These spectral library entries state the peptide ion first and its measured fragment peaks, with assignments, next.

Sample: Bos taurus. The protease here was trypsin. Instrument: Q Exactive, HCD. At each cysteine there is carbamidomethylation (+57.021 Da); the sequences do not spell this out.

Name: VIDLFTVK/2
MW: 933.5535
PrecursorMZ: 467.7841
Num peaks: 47
147.113 14 y1
175.119 22
185.165 99 a2
191.118 14
195.088 8
201.124 8
212.927 5
213.159 18 b2
215.140 12
220.010 5
225.124 7
228.133 6
229.119 12
233.165 47
246.181 15 y2
261.160 7
303.963 11
304.005 19
308.172 19
328.184 10 b3
347.229 20 y3
361.183 28
376.185 14 DLF internal
459.225 21
474.266 40
477.231 14 DLFT internal
494.296 15 y4
532.284 25
558.290 13
573.335 18
607.382 13 y5
617.383 6
629.402 8
644.378 8
645.370 38
674.345 49
689.724 12
704.394 10 y6-H2O
716.433 18
722.409 100 y6
741.427 34
787.435 13
813.461 19
831.479 7
835.495 26 y7
836.487 10
837.445 8
Est. probability: 99%

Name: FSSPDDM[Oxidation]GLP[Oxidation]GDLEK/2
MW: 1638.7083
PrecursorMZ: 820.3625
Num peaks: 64
147.113 17 y1
175.119 10
207.112 5 a2
216.135 15
216.162 22
217.098 9 b2-H2O
226.155 5
233.165 6
235.109 5 b2
258.145 5 y2-H2O
274.094 6
276.157 8 y2
282.109 5
303.992 10
304.130 13 b3-H2O
328.115 6 PDD internal
341.220 6
347.231 5
389.241 8 y3
390.200 7
430.277 8
473.244 6
474.246 7
476.277 5
477.277 7
528.232 5 P[Oxidation]GDLE internal
561.287 8 y5
576.349 6
617.257 5
627.798 10 y12-CH4SO^2
628.318 5
645.256 10 PDDM[Oxidation]GL internal
646.370 5
656.317 13 y6-H2O
659.795 87 y12^2
671.316 8 y13-CH4SO^2
672.332 56
674.336 100 y6
690.848 8
694.310 10 y13-H2O^2
699.418 7
703.310 24 y13^2
714.285 5
732.294 7
755.388 13
785.415 8
802.448 8
803.442 12
811.905 6
812.416 17
844.439 19 y8
856.437 8
886.466 12
951.506 9
952.493 6
968.463 5
969.510 17
985.537 9
991.482 10 y9
1084.581 7
1106.512 10 y10
1122.582 6
1221.535 7 y11
1318.586 14 y12
Est. probability: 90%

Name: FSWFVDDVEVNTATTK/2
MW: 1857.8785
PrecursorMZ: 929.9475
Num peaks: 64
147.113 10 y1
159.092 65 immonium W
187.107 8
187.144 13
189.087 9
197.129 9
199.071 8
215.138 18
217.081 20
227.103 23
246.180 14
303.988 30
306.160 10
312.156 23
326.171 21
330.167 9
349.210 8 y3
403.176 43 b3-H2O
413.202 57
421.187 27 b3
431.213 20
433.224 12 WFV internal
472.278 51
487.243 8
514.229 12
515.235 12
526.287 12
540.256 17
568.261 8 b4
628.320 13
635.336 15 y6
646.320 10 y12^2
690.034 8
734.403 10 y7
863.447 18 y8
886.444 9
897.418 17
962.513 17 y9
995.482 12
996.464 8
998.489 27
998.995 37
999.976 9
1077.542 11 y10
1078.524 14
1110.503 12
1111.510 13
1112.510 14
1121.030 10
1122.029 22
1174.567 11 y11-H2O
1192.571 100 y11
1210.587 17
1269.578 10
1291.633 56 y12
1292.615 26
1309.630 14
1438.703 26 y13
1524.670 11
1570.747 9
1669.768 9
1670.793 9
1671.775 15
1771.801 9
Est. probability: 99%